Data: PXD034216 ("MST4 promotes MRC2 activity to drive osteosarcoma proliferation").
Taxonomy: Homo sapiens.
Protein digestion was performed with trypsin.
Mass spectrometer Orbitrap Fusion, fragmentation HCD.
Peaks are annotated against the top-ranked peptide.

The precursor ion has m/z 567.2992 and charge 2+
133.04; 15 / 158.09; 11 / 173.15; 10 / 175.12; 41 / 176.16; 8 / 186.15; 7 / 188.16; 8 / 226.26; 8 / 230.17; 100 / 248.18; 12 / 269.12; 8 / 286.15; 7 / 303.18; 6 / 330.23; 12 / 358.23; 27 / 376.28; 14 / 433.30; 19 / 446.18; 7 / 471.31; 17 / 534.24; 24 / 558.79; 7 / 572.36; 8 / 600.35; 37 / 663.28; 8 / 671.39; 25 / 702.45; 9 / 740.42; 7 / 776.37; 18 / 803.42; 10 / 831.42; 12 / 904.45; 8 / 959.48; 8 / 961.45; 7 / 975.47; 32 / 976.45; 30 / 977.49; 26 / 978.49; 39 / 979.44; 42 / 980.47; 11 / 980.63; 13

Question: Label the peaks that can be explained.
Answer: 175.12 -> y1 +R; 303.18 -> y2 +Q; 534.24 -> y4 +AC(+57.02); 663.28 -> y5 +E; 776.37 -> y6 +L; 358.23 -> b1 +(+229.16)-Q; 471.31 -> b2 +L; 600.35 -> b3 +E; 671.39 -> b4 +A; 831.42 -> b5 +C(+57.02); 959.48 -> b6 +Q; 158.09 -> y1-NH3; 286.15 -> y2-NH3; 446.18 -> y3-NH3; 330.23 -> a1; 572.36 -> a3; 133.04 -> immonium C(cam); 230.17 -> whole tag

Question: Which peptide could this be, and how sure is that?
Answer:
- (+229.16)-QLEAC(+57.02)QR (prob. 99%)

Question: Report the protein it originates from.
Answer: 2'-5'-oligoadenylate synthase 1 (OAS1, P00973), residues 105 to 111; number of other genes with the same peptide: 1.

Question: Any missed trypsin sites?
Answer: No, none.

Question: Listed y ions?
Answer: y1, y2, y4, y5 and y6.